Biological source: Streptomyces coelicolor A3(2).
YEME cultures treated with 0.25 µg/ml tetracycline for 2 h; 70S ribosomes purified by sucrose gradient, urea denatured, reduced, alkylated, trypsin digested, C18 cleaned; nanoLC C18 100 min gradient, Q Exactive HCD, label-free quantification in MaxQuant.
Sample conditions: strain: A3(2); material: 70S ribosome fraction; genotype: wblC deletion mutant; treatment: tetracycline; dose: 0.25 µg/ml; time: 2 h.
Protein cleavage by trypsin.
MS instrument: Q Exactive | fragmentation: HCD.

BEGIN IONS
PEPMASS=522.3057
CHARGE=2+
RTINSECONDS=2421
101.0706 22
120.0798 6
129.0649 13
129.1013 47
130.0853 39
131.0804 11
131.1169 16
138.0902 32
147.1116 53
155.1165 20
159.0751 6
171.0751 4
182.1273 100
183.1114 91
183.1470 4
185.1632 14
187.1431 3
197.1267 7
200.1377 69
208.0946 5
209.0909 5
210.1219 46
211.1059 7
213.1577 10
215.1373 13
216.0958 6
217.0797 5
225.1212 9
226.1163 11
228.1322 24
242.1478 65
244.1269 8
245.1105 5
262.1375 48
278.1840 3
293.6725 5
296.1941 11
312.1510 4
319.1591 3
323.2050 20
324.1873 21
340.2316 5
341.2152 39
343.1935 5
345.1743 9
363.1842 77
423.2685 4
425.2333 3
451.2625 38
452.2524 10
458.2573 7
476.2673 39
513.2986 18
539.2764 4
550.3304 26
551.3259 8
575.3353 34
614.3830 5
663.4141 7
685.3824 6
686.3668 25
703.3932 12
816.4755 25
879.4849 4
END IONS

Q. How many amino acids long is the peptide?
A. 9 residues long.

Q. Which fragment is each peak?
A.
a1 101.0706
y1-H2O 129.1013
y1-NH3 130.0853
y1 147.1116
int VL-CO 185.1632
int IT-CO 187.1431
int IT-H2O 197.1267
a2 200.1377
b2-H2O 210.1219
b2-NH3 211.1059
int VL 213.1577
int IT 215.1373
int TD 217.0797
b2 228.1322
int LQ 242.1478
y2-H2O 244.1269
y2-NH3 245.1105
y2 262.1375
b3-H2O 323.2050
b3-NH3 324.1873
b3 341.2152
y6-H2O++ 343.1935
y3-H2O 345.1743
y3 363.1842
b4-H2O 451.2625
y4-H2O 458.2573
y4 476.2673
p-H2O++ 513.2986
b5-H2O 550.3304
y5 575.3353
b6-H2O 663.4141
y6-H2O 685.3824
y6-NH3 686.3668
y6 703.3932
y7 816.4755
b8-H2O 879.4849

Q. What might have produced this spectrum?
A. QVLQVITDK
Assignment confidence: 99%

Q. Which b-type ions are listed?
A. b2 and b3.